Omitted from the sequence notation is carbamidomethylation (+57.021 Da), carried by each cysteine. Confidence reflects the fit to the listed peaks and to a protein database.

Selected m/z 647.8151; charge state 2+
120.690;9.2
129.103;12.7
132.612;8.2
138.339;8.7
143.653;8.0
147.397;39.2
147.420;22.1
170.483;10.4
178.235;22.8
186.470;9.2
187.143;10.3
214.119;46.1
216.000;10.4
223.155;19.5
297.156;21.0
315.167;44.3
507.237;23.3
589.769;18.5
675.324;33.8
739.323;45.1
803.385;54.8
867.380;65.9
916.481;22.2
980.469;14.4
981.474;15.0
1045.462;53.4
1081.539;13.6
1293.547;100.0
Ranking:
#1 VNTLQTMGQM(+15.99)R (95%)
Mods: oxidation on M10
Chemical formula: C51H91N17O18S2
Intensity explained: 50%
Cleavages seen: 5 of 10
What each peak is:
214.119 → b2
297.156 → b3-H2O
315.167 → b3
507.237 → y4
589.769 → y10-NH3++
675.324 → y6-CH4SO
739.323 → y6
803.385 → y7-CH4SO
867.380 → y7
980.469 → y8
981.474 → y8 13C

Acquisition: Species in the dataset: Spodoptera frugiperda and Trichoplusia ni. Sample conditions: strain: High Five; material: cells; extract: tryptic peptides, high pH reversed-phase prefractionated; method: MaxQuant Andromeda peak list, HCD FTMS. Peptides were produced with trypsin as the protease. Fragment m/z values are singly charged equivalents where a charge could be assigned, and as recorded otherwise.